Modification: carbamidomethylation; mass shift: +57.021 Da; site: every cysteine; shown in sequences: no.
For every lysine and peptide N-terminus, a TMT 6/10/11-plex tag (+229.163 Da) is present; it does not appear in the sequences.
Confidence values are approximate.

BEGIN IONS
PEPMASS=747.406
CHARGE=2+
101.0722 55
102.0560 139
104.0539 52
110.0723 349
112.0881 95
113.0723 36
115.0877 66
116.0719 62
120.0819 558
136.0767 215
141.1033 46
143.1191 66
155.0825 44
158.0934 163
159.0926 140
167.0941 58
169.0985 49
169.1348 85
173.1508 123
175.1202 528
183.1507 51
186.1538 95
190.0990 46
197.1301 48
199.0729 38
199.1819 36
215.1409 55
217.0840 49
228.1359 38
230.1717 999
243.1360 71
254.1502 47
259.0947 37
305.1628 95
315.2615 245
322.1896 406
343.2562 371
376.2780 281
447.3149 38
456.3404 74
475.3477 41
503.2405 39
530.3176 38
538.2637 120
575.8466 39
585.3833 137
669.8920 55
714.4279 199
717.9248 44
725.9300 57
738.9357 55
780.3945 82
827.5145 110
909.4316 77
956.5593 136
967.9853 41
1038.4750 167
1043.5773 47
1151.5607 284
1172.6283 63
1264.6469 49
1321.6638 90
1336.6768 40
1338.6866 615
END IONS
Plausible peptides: {"IIQ[+0.9840]ELESEFR": "high"}
Mods: deamidation on Q3
Molecular formula: C64[13C]4H109N14[15N]O22
Calculated monoisotopic mass: 1492.7976 Da
Explained intensity: 62%
Species: Cupriavidus necator
Precursor neutral mass: 1492.797 Da
Order not shown by the fragments: none
Fragment ions:
* 175.1202 = y(1)
* 322.1896 = y(2)
* 538.2637 = y(4)
* 780.3945 = y(6)
* 909.4316 = y(7)
* 1038.4750 = y(8)
* 1151.5607 = y(9)
* 343.2562 = b(1)
* 456.3404 = b(2)
* 585.3833 = b(3)
* 714.4279 = b(4)
* 827.5145 = b(5)
* 956.5593 = b(6)
* 1043.5773 = b(7)
* 1172.6283 = b(8)
* 158.0934 = y(1)-17
* 305.1628 = y(2)-17
* 315.2615 = a(1)
* 199.0729 = int ES-18
* 215.1409 = int IQ[+0.9840]-28
* 217.0840 = int ES
* 243.1360 = int IQ[+0.9840]
* 259.0947 = int Q[+0.9840]E
* 102.0560 = imm E
* 112.0881 = imm R-17
* 120.0819 = imm F
* 230.1717 = cleaved tag

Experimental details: Species sampled: Cupriavidus necator H16. Sample details: strain: H16; material: cells. The peptides come from proteins digested with trypsin. Measured on Q Exactive. These are deconvoluted peaks, so an ion of higher charge, the precursor included, can appear at its 1+ m/z.